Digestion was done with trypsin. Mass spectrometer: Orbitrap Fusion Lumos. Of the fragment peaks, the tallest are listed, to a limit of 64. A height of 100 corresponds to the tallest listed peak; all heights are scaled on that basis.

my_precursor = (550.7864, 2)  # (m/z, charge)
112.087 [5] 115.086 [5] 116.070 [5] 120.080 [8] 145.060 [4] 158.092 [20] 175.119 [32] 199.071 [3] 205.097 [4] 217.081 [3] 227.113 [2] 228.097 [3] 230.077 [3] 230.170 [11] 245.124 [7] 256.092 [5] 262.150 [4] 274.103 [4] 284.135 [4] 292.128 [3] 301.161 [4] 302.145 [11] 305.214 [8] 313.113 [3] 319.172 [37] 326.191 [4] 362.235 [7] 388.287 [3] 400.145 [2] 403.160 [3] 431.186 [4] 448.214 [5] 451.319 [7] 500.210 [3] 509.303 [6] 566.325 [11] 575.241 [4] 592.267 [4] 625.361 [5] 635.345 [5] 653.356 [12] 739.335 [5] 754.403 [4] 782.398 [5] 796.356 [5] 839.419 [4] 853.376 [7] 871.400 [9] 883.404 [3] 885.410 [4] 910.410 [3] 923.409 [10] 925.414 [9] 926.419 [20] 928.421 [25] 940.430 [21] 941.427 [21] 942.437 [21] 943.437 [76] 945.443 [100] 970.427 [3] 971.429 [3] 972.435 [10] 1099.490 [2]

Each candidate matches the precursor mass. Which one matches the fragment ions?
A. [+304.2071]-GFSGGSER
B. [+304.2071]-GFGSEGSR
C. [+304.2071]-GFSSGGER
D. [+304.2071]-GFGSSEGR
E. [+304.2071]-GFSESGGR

Answer: B

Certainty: 0.99
Identified fragments: R-NH3 immonium at 112.087, F immonium at 120.080, y1-NH3 at 158.092, y1 at 175.119, y2-NH3 at 245.124, internal GSE-H2O at 256.092, y2 at 262.150, internal GSE at 274.103, internal FGS at 292.128, y3-H2O at 301.161, y3-NH3 at 302.145, intact tag at 305.214, y3 at 319.172, b1 at 362.235, y4-NH3 at 431.186, y4 at 448.214, b2 at 509.303, b3 at 566.325, y6-NH3 at 575.241, y6 at 592.267, a4 at 625.361, b4-H2O at 635.345, b4 at 653.356, y7 at 739.335, a5 at 754.403, b5 at 782.398, b6 at 839.419